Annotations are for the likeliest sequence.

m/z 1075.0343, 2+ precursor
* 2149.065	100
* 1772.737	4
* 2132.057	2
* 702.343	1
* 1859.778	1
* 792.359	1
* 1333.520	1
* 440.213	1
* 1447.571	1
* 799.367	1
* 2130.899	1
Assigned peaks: 792.359 is b6; 2149.065 is prec
Sequence: HQLYIDETVNSNIPTNLR plus a sodium ion in place of a proton (+21.982 Da), site not determined (unlikely)

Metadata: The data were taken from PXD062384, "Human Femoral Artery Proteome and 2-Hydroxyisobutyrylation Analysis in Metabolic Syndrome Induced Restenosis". The material is from Homo sapiens. Digestion was done with trypsin. Spectra from timsTOF Pro. The peak lists were processed by MaxQuant, which moves fragments of known charge to their 1+ m/z.